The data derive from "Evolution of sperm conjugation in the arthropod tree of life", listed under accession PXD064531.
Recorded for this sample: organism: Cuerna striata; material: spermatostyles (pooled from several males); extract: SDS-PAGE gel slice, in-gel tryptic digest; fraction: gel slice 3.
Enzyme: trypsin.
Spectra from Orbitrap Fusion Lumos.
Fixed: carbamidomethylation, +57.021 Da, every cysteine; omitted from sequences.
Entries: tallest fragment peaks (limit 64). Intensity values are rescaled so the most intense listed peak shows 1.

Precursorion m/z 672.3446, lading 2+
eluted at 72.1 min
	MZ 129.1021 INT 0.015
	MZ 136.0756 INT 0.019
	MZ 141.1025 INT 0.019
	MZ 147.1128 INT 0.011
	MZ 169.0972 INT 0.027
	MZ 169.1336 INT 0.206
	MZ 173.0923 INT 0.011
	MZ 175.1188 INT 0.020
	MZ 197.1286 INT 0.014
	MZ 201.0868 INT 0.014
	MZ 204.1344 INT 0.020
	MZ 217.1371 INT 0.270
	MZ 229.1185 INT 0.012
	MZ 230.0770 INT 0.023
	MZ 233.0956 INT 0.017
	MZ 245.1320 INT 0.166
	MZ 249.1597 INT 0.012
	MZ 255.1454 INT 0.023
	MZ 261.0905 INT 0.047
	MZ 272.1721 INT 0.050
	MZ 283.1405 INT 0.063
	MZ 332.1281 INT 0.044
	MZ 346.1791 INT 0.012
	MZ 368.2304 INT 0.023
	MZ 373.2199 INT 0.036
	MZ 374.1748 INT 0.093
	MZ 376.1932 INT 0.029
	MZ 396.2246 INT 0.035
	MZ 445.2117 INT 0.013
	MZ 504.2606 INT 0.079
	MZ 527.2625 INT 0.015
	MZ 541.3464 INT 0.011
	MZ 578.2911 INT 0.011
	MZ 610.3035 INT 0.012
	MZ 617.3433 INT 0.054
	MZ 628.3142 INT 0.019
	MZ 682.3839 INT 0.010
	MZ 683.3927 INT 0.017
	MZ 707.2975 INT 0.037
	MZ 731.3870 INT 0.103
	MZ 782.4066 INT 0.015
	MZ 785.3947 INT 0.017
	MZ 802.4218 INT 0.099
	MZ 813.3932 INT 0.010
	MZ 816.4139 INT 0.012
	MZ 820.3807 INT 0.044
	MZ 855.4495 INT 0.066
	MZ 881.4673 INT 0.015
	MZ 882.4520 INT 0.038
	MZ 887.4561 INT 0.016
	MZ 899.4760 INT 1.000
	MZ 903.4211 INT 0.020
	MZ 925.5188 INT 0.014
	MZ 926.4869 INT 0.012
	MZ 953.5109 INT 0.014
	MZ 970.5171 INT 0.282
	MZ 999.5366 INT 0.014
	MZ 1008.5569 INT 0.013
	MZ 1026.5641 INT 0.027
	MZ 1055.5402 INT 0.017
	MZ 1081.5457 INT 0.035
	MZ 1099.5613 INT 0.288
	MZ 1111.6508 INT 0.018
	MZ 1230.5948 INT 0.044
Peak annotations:
y1+ +R: 175.1188
y2+ +P: 272.1721
y3+ +T: 373.2199
y4+ +M: 504.2606
y5+ +I: 617.3433
y6+ +N: 731.3870
y7+ +A: 802.4218
y8+ +P: 899.4760
y9+ +A: 970.5171
y10+ +E: 1099.5613
y11+ +M: 1230.5948
b2+ +LM: 245.1320
b3+ +E: 374.1748
b4+ +A: 445.2117
y2-NH3+: 255.1454
y7-NH3+: 785.3947
y8-H2O+: 881.4673
y8-NH3+: 882.4520
y10-H2O+: 1081.5457
a2+: 217.1371
a3+: 346.1791
int. AP-CO: 141.1025
int. AP: 169.0972
int. EA-CO: 173.0923
int. EA: 201.0868
int. MT: 233.0956
int. ME: 261.0905
int. PAN: 283.1405
int. MEA: 332.1281
int. PANI: 396.2246
int. PANIM: 527.2625
int. PANIMT: 628.3142
Candidate sequences:
* LMEAPANIMTPR - firm
Chemical formula: C57H98N16O17S2
Matched intensity: 79%
Backbone bonds with an ion: 11 of 11
From protein: Cytosol aminopeptidase (g.25466, A0A1B6F785)
Position in protein: 229-240
Neutral mass: 1342.675 Da
Residues whose order the peaks leave open: none